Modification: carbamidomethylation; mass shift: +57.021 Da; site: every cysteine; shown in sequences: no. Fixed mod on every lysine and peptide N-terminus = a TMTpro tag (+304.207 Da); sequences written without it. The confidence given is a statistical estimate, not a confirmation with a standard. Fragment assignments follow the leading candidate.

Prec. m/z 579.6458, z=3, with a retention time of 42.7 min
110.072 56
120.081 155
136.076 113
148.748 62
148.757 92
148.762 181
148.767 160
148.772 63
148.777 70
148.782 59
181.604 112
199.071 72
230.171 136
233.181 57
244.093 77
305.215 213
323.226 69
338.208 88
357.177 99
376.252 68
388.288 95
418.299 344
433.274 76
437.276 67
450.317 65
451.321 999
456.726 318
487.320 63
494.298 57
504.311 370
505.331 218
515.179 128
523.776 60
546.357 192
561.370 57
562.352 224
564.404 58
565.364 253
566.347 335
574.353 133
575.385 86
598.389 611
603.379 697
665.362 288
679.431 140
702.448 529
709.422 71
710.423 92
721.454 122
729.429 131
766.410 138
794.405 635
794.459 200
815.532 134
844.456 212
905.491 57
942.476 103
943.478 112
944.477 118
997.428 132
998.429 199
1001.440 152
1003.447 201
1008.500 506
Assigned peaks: 451.321 -> y1; 794.405 -> b4; 598.389 -> y2; 1008.500 -> b6; 418.299 -> b1; 665.362 -> b3; 505.331 -> b2; 305.215 -> whole tag; 844.456 -> y4; 120.081 -> imm F; 766.410 -> a4; 729.429 -> y3; 487.320 -> b2-H2O
Possible peptides:
1. ISCEVDMFK	0.99
Modifications: only the fixed ones
Share of listed intensity explained: 38%
Backbone bonds with an ion: 8 of 8
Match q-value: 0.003
Protein: Polyribonucleotide nucleotidyltransferase 1, mitochondrial (Pnpt1, Q8K1R3)
Measured neutral mass: 1735.916 Da
Cleavage: one end was not made by the enzyme
Order not shown by the fragments: none

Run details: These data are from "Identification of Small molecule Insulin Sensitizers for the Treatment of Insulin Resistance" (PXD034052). Sample origin: Mus musculus. Sample details: multiplex: pooled TMTpro-16plex channels of mixed experimental conditions. Cleaved with trypsin. Spectra were recorded on Orbitrap Eclipse using HCD fragmentation.